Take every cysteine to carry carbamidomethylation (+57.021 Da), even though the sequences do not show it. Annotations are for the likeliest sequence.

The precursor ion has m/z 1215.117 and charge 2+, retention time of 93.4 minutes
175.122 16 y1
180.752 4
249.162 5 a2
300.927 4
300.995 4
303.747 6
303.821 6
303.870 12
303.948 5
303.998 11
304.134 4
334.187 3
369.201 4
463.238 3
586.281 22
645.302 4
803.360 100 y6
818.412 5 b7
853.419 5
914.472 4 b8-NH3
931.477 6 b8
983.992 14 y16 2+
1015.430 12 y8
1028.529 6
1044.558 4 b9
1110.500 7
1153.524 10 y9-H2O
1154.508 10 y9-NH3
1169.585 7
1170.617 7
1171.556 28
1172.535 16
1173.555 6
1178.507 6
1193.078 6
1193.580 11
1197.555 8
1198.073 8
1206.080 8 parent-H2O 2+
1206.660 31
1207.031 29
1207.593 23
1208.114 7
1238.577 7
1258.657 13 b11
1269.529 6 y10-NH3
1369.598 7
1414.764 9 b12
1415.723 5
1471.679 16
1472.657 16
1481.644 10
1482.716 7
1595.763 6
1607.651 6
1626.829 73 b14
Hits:
1) YIGENLQLLVDRPDGTYCFR (0.90)
Modifications: only the fixed ones | Molecular formula: C108H165N29O33S | Cleavages seen: 8 of 19 | Species: Homo sapiens | Residues whose order the peaks leave open: Y1-E4, N5-Q7, V10-D11, P13-D14, G15-F19

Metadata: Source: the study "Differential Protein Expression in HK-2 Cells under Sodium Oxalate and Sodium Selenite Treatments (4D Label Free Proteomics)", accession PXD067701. The material is from Homo sapiens. Conditions of this sample: strain: HK-2; material: cells. Proteolytic enzyme: trypsin. The spectra come from Q Exactive, and fragmentation was by HCD.